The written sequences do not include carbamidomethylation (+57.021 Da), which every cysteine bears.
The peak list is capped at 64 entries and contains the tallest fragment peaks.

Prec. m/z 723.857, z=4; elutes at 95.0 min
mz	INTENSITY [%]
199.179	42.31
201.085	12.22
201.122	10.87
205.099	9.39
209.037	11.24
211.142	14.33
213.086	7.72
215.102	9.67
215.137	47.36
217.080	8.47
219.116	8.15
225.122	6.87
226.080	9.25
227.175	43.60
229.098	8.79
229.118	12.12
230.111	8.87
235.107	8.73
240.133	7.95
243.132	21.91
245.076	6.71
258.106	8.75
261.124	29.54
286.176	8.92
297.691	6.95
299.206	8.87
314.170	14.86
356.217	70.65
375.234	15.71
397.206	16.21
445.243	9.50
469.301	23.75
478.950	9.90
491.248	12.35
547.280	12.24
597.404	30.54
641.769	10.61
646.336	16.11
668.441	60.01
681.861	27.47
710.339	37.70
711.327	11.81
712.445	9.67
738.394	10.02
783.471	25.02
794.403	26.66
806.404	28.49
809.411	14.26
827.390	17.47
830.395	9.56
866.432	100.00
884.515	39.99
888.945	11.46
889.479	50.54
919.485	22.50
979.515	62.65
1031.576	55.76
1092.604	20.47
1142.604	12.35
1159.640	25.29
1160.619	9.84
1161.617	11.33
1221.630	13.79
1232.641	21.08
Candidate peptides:
1) IM(ox)VDENM(ox)HDIDFLKQFTDAPILVR (0.90)
Mods: oxidation on M2 and oxidation on M7 | Calculated monoisotopic mass: 2891.4198 Da | Bond coverage: 7 of 23 | Protein's organism: Nitrospira moscoviensis | Order taken from the database: I1-M2, V3-K14, P20-R24
Explained peaks:
597.40	y5
299.21	y5²⁺
668.44	y6
783.47	y7
884.52	y8
1031.58	y9
1159.64	y10
261.12	b2
1142.60	y10-NH3
397.21	int(DAPI)
Likely also present: LLEIIGVYGDSLR, 2+, precursor 724.41. Ions: b2 227.18, b3 356.22, y3 375.23, b4 469.30, y5 547.28, y6 710.34, y7 809.41, y8 866.43, y9 979.52, y10 1092.60, b11 1160.62

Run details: The sample comes from Nitrospira moscoviensis. The sample: run type: fraction series; strain: M-1; genome: NZ_CP011801.1; material: cells; medium: NOB mineral salts medium with nitrite; setting: membrane bioreactor, steady state; extract: soluble protein fraction, high pH reversed-phase fractionated; fraction: high pH fraction 6. Protease for the digest: trypsin. The instrument in this experiment was Q Exactive.